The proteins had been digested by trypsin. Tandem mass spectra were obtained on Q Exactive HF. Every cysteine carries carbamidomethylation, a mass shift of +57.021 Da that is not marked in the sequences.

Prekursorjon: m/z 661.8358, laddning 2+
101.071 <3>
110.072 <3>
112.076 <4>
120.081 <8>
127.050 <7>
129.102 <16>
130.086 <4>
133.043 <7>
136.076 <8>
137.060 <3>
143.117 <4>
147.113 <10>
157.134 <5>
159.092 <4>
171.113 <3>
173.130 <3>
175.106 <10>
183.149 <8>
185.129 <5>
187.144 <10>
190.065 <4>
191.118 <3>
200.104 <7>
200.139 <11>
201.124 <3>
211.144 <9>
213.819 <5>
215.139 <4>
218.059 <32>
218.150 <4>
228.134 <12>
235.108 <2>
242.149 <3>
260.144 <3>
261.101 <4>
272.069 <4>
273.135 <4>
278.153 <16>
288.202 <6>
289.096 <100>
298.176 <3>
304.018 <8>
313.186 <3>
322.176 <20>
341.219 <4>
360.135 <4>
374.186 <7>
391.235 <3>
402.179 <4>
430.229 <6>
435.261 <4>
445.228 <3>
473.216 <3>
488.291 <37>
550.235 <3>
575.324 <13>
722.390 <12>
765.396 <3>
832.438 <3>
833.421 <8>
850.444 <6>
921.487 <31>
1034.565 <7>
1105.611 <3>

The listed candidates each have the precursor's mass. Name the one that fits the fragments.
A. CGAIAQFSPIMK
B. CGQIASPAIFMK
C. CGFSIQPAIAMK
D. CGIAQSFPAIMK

A fits best.

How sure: 0.99
Fragment assignments:
mz,ion
101.071,imm. Q
120.081,imm. F
129.102,y1-H2O
130.086,y1-NH3
133.043,a1
147.113,y1
157.134,int(AI-CO)
183.149,int(PI-CO)
185.129,int(AI)
190.065,a2
200.104,int(AQ)
211.144,int(PI)
218.059,b2
235.108,int(FS)
242.149,int(GAI)
260.144,y2-H2O
261.101,a3
278.153,y2
289.096,b3
298.176,int(SPI)
313.186,int(IAQ)
374.186,a4
391.235,y3
402.179,b4
473.216,b5
488.291,y4
575.324,y5
722.390,y6
832.438,y7-H2O
833.421,y7-NH3
850.444,y7
921.487,y8
1034.565,y9
1105.611,y10